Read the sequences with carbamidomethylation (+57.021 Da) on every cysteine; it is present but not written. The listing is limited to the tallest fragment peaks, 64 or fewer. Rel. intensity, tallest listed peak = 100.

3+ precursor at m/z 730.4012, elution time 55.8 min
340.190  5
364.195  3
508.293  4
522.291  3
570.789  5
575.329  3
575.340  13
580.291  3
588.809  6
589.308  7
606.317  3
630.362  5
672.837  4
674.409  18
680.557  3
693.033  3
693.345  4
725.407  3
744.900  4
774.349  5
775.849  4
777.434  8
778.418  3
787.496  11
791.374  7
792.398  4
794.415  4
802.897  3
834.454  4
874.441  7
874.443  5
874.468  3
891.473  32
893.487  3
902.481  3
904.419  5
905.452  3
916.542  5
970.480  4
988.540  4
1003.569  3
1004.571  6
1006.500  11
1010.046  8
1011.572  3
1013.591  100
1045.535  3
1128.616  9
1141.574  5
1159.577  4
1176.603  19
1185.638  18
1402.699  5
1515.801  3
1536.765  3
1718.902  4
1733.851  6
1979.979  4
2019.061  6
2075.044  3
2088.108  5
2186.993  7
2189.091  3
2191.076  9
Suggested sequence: VASKPFFNLGDPELVTVLDK (confident)
PTMs: none
Calculated mass: 2188.1780 Da
Intensity explained: 65%
Backbone bonds with an ion: 12 of 19
Order not shown by the fragments: V1-A2, S3-K4, P5-F6, T16-K20
Marked peaks: 575.34 is y5 | 674.41 is y6 | 787.50 is y7 | 916.54 is y8 | 1013.59 is y9 | 1128.62 is y10 | 1185.64 is y11 | 902.48 is y16²⁺ | 2019.06 is y18 | 1010.05 is y18²⁺ | 630.36 is b6 | 777.43 is b7 | 891.47 is b8 | 1004.57 is b9 | 1176.60 is b11 | 588.81 is b11²⁺ | 1402.70 is b13 | 1515.80 is b14 | 893.49 is y16-H2O²⁺ | 874.44 is b8-NH3 | 522.29 is b10-H2O²⁺ | 1159.58 is b11-NH3 | 580.29 is b11-NH3²⁺ | 693.35 is b13-NH3²⁺ | 340.19 is int. PEL | 589.31 is b11²⁺ iso1

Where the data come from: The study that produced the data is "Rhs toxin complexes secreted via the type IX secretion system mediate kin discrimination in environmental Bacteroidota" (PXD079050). Sample organism: Chryseobacterium nematophagum. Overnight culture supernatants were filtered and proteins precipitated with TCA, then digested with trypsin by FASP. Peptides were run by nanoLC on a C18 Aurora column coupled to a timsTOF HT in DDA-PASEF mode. The protein sample was treated with trypsin for digestion. The data come from timsTOF HT.